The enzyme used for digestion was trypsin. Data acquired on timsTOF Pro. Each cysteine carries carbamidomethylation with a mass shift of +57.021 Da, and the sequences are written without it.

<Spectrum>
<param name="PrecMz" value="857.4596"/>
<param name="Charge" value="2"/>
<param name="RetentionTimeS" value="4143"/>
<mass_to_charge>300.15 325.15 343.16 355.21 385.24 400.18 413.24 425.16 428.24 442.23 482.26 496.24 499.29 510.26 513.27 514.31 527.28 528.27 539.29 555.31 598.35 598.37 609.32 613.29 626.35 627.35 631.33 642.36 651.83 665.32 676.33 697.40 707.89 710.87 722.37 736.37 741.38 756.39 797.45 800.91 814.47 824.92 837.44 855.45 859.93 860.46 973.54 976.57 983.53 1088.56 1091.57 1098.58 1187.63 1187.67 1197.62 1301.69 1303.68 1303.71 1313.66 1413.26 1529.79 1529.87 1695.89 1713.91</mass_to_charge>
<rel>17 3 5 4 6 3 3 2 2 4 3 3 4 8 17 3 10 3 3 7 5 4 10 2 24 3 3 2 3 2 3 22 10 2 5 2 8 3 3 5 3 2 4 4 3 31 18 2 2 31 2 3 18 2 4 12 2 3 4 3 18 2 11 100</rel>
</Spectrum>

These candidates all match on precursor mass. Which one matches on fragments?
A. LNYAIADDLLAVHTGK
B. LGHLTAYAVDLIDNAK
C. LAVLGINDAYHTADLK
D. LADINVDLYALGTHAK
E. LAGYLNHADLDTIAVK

Pick D, LADINVDLYALGTHAK.

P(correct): 0.99
Assigned peaks:
y_3: 355.21
y_5: 513.27
y_7: 697.40
y_8: 860.46
y_9: 973.54
y_11: 1187.63
y_12: 1301.69
y_13²⁺: 707.89
y_14: 1529.79
y_15²⁺: 800.91
b_3: 300.15
b_4: 413.24
b_5: 527.28
b_6: 626.35
b_7: 741.38
b_10: 1088.56
y_5-NH3: 496.24
y_14-H2O²⁺: 756.39
b_5-NH3: 510.26
b_6-NH3: 609.32
b_8-NH3: 837.44
a_4: 385.24
a_5: 499.29
a_6: 598.35
precursor: 1713.91
int. DIN: 343.16